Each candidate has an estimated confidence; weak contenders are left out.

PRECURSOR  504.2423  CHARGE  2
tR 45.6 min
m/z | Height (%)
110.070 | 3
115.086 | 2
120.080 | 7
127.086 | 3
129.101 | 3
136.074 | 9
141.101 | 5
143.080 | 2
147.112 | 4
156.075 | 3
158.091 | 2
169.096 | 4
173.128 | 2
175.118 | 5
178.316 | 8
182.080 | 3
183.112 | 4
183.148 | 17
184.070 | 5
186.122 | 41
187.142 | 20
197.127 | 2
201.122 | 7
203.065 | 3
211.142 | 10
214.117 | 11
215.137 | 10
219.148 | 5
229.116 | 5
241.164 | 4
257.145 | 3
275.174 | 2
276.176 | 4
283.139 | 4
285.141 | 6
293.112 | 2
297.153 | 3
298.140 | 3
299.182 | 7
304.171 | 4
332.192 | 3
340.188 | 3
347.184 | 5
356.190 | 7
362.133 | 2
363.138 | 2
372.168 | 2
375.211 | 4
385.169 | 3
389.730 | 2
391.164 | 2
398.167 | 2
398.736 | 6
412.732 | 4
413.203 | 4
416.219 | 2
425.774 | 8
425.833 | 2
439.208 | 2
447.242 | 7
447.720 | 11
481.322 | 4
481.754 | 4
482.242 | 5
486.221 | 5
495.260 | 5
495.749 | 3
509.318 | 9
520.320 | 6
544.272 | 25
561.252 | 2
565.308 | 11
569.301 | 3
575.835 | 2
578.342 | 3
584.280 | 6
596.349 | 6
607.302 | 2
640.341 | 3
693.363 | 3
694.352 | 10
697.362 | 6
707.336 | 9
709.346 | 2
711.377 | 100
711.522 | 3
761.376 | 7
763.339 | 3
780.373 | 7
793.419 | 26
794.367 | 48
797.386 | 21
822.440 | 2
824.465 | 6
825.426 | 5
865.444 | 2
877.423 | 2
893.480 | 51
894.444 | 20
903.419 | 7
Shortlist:
* NVSYPDNAK, probability 0.98
Calculated monoisotopic mass: 1006.4720 Da
Bond coverage: 5 of 8
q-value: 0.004
Specificity: one end was not made by the enzyme
Marked peaks:
  129.101 y1-H2O+
  136.074 Y immonium
  147.112 y1+
  186.122 a2+
  201.122 y2-NH3+
  214.117 b2+
  283.139 b3-H2O+
  332.192 y3+
  398.167 internal PDNA
  544.272 y5+
  707.336 y6+
  794.367 y7+

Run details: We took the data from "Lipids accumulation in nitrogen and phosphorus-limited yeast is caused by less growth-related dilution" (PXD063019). The study's record names Yarrowia lipolytica and Rhodotorula toruloides. Recorded for this sample: strain: IFO0880; material: cells; method: label-free data-dependent acquisition, Orbitrap Fusion Lumos. Protein cleavage by trypsin. The spectra were recorded with HCD fragmentation.